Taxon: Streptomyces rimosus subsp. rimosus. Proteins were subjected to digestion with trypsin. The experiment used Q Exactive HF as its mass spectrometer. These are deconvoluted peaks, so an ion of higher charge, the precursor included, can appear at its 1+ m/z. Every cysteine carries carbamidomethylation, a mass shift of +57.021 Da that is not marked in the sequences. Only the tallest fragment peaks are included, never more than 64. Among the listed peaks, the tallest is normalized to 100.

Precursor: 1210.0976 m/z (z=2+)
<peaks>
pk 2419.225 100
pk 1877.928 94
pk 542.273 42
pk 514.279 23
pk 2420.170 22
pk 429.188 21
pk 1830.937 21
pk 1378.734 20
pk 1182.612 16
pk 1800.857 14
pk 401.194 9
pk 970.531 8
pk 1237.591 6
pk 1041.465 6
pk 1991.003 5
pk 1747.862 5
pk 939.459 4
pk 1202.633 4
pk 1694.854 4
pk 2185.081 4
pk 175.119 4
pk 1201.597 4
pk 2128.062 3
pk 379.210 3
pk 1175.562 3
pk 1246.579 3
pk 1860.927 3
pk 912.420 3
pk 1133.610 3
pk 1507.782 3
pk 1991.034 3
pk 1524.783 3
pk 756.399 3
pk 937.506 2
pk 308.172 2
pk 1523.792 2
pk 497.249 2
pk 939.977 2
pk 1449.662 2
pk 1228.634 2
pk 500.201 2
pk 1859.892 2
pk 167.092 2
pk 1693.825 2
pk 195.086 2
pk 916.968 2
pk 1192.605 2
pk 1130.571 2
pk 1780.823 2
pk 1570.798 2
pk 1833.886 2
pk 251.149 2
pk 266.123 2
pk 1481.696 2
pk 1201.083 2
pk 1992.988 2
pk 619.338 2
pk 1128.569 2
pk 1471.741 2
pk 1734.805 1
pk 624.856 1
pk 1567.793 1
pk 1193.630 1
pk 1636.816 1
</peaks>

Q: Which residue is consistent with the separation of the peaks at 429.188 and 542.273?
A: That is a gap of 113.085, so it matches leucine or isoleucine (L/I) (residue mass 113.084).

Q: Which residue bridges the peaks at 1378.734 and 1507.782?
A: The residue mass of glutamate (E) is 129.043, which matches the gap of 129.048.

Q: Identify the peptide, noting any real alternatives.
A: YAGHLPSGEEPVPDTLHTLTER (near certain, 99%)

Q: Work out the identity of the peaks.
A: y1 = 175.119 | y5 = 619.338 | y6 = 756.399 | y8 = 970.531 | y10 = 1182.612 | y12 = 1378.734 | y13 = 1507.782 | y14 = 1636.816 | y15 = 1693.825 | y17 = 1877.928 | y17²⁺ = 939.459 | y18 = 1991.003 | y19 = 2128.062 | y20 = 2185.081 | y21²⁺ = 1128.569 | b4 = 429.188 | b5 = 542.273 | b9 = 912.420 | b10 = 1041.465 | b12 = 1237.591 | b14 = 1449.662 | b17 = 1800.857 | y17-H2O = 1859.892 | a4 = 401.194 | a5 = 514.279 | parent-H2O²⁺ = 1201.083 | parent-NH3²⁺ = 1201.597 | int. GH-CO = 167.092 | int. GH = 195.086 | int. HL = 251.149 | int. AGH = 266.123 | int. GHL = 308.172 | int. AGHL = 379.210 | int. PSGEE = 500.201

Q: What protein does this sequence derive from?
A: Transcriptional regulatory protein LiaR (liaR12, A0ABY3Z9Q3), residues 140 to 161.

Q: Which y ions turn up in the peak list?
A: y1, y5, y6, y8, y10, y12, y13, y14, y15, y17, y18, y19, y20 and y21.

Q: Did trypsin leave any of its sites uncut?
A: There are none.